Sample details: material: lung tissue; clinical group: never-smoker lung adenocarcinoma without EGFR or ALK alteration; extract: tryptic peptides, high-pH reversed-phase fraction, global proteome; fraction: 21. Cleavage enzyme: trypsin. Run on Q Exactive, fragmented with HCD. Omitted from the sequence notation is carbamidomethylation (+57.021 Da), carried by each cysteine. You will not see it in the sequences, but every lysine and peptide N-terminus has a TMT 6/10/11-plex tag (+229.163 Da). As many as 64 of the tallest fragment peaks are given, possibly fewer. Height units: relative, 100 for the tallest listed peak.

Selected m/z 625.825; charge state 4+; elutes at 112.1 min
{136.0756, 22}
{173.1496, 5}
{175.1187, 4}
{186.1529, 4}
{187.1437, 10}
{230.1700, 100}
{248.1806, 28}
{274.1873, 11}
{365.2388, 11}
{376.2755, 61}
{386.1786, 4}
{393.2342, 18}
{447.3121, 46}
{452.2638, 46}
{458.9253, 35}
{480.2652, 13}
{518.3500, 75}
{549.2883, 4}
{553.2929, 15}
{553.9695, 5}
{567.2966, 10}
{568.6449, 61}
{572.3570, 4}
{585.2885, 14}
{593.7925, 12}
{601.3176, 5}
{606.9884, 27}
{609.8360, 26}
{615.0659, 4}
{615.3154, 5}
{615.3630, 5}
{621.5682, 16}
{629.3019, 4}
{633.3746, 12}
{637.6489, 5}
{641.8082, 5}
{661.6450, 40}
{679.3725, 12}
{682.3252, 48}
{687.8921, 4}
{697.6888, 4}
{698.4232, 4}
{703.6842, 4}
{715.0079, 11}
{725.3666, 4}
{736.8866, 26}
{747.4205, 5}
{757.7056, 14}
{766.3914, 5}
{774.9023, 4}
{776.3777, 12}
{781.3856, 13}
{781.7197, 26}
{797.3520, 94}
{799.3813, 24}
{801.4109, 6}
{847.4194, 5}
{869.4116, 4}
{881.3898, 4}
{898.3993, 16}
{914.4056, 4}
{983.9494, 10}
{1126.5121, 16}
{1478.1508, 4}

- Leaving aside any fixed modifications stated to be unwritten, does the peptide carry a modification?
  No reportable modification.

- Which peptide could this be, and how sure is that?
  YSSDDTLDRISDRNDAAK (99%)

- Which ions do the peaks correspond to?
  376.2755 -> y1 +K, 447.3121 -> y2 +A, 518.3500 -> y3 +A, 633.3746 -> y4 +D, 747.4205 -> y5 +N, 452.2638 -> y6^2 +R, 553.2929 -> y8^2 +SD, 609.8360 -> y9^2 +I, 687.8921 -> y10^2 +R, 458.9253 -> y10^3, 568.6449 -> y13^3 +TLD, 606.9884 -> y14^3 +D, 393.2342 -> b1 +Y, 480.2652 -> b2 +S, 567.2966 -> b3 +S, 682.3252 -> b4 +D, 797.3520 -> b5 +D, 898.3993 -> b6 +T, 1126.5121 -> b8 +LD, 641.8082 -> b9^2 +R, 799.3813 -> b12^2 +ISD, 585.2885 -> b13^3 +R, 661.6450 -> b15^3 +ND, 615.3630 -> y4-H2O, 601.3176 -> y9-NH3^2, 679.3725 -> y10-NH3^2, 736.8866 -> y11-NH3^2, 549.2883 -> b3-H2O, 365.2388 -> a1, 621.5682 -> prec-NH3^4, 386.1786 -> internal DRN, 136.0756 -> Imm-Y, 230.1700 -> cleaved tag

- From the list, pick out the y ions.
  y1, y2, y3, y4, y5, y6, y8, y9, y10, y13 and y14.